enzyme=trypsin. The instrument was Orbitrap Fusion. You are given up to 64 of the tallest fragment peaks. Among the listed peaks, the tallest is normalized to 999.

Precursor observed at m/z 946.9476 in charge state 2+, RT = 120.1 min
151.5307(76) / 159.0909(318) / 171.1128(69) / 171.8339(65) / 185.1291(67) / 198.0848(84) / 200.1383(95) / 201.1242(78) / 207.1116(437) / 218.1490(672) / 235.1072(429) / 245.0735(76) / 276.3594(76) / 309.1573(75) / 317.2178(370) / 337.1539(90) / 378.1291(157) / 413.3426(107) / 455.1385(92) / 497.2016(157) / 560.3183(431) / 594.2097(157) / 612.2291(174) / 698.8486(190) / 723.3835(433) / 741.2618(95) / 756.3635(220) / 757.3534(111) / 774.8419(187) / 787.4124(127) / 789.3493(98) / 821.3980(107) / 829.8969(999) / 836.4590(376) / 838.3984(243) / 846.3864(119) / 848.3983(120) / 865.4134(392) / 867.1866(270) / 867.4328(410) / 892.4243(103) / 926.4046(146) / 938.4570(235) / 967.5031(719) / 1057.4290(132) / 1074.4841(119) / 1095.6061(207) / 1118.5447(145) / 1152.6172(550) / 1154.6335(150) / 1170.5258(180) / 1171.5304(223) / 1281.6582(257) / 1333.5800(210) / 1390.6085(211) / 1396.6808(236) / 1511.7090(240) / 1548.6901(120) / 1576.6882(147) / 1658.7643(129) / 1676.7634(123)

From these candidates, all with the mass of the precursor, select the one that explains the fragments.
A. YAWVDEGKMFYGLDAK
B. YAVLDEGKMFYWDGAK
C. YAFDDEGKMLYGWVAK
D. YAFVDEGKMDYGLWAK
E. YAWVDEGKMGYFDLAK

Answer: C
Ion types: b and y; matched: 6 for A, 5 for B, 26 for C, 7 for D and 5 for E.

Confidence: 99%
Peaks accounted for: 829.8969 y14^2+, 967.5031 y8, 218.1490 y2, 1152.6172 y10, 207.1116 a2, 723.3835 y6, 560.3183 y5, 235.1072 b2, 865.4134 y15^2+, 836.4590 y7, 317.2178 y3, 159.0909 immonium W, 1281.6582 y11, 1511.7090 y13, 1396.6808 y12, 1171.5304 b10 13C, 756.3635 y13^2+, 1390.6085 b12, 1333.5800 b11, 1095.6061 y9, 698.8486 y12^2+, 1170.5258 b10, 612.2291 b5, 497.2016 b4, 594.2097 b5-H2O, 378.1291 internal FDD, 1576.6882 b13, 926.4046 b8, 1057.4290 b9, 1658.7643 y14, 821.3980 y14-NH3^2+, 741.2618 b6, 200.1383 y2-H2O, 201.1242 y2-NH3, 171.1128 internal VA